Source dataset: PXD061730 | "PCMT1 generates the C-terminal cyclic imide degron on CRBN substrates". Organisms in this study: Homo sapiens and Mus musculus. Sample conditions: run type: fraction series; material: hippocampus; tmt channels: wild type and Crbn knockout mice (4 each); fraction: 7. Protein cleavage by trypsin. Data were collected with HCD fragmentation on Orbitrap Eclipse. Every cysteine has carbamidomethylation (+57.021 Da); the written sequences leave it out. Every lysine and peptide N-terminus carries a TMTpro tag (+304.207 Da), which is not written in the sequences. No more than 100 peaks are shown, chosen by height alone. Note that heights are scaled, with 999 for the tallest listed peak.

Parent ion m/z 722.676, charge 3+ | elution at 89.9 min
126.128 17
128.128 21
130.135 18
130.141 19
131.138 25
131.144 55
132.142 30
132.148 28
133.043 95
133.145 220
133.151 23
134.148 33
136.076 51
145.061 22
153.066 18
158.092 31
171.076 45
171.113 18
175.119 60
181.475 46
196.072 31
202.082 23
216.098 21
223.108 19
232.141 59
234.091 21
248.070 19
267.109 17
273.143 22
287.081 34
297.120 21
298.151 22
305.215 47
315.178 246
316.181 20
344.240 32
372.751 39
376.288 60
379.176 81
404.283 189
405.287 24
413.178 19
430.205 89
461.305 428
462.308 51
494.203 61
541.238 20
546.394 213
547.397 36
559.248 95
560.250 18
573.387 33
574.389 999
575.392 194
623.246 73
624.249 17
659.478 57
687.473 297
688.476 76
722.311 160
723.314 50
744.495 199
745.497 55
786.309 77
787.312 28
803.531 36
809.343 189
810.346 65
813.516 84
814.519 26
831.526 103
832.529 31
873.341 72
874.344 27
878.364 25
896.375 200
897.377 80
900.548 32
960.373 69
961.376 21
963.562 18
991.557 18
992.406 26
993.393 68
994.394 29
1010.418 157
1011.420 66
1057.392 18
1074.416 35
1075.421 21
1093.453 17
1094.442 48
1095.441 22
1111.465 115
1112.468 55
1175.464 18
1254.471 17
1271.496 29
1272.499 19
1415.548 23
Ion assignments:
m/z 175.119: y1 +R
m/z 232.141: y2 +G
m/z 379.176: y3 +M[+15.9949]
m/z 494.203: y4 +D
m/z 623.246: y5 +E
m/z 786.309: y6 +Y
m/z 873.341: y7 +S
m/z 960.373: y8 +S
m/z 1074.416: y9 +N
m/z 1175.464: y10 +T
m/z 404.283: b1 +V
m/z 461.305: b2 +G
m/z 574.389: b3 +L
m/z 687.473: b4 +I
m/z 744.495: b5 +G
m/z 831.526: b6 +S
m/z 991.557: b7 +C
m/z 158.092: y1-NH3
m/z 315.178: y3-CH4SO
m/z 430.205: y4-CH4SO
m/z 559.248: y5-CH4SO
m/z 722.311: y6-CH4SO
m/z 809.343: y7-CH4SO
m/z 896.375: y8-CH4SO
m/z 1010.418: y9-CH4SO
m/z 1057.392: y9-NH3
m/z 1111.465: y10-CH4SO
m/z 1271.496: y11-CH4SO
m/z 1415.548: y13-CH4SO
m/z 813.516: b6-H2O
m/z 376.288: a1
m/z 546.394: a3
m/z 659.478: a4
m/z 803.531: a6
m/z 963.562: a7
m/z 145.061: GS internal
m/z 171.113: GL internal
m/z 202.082: NS internal
m/z 216.098: TN internal
m/z 248.070: SC internal
m/z 133.043: C(cam) immonium
m/z 136.076: Y immonium
m/z 305.215: cleaved tag
m/z 126.128: reporter ion
m/z 128.128: reporter ion
m/z 130.135: reporter ion
m/z 130.141: reporter ion
m/z 131.138: reporter ion
m/z 131.144: reporter ion
m/z 132.142: reporter ion
m/z 132.148: reporter ion
m/z 133.145: reporter ion
m/z 133.151: reporter ion
m/z 134.148: reporter ion
m/z 316.181: y3-CH4SO isotope
m/z 405.287: b1 isotope
m/z 462.308: b2 isotope
m/z 547.397: a3 isotope
m/z 560.250: y5-CH4SO isotope
m/z 575.392: b3 isotope
m/z 624.249: y5 isotope
m/z 688.476: b4 isotope
m/z 723.314: y6-CH4SO isotope
m/z 745.497: b5 isotope
m/z 787.312: y6 isotope
m/z 810.346: y7-CH4SO isotope
m/z 814.519: b6-H2O isotope
m/z 832.529: b6 isotope
m/z 874.344: y7 isotope
m/z 897.377: y8-CH4SO isotope
m/z 961.376: y8 isotope
m/z 1011.420: y9-CH4SO isotope
m/z 1075.421: y9 isotope
m/z 1112.468: y10-CH4SO isotope
m/z 1272.499: y11-CH4SO isotope
Putative IDs:
1. VGLIGSCTNSSYEDM[+15.9949]GR, almost certain, 99%
Monoisotopic mass: 2165.0054 Da | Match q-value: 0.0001 | Neutral mass: 2165.006 Da | Residues the ladder does not order: none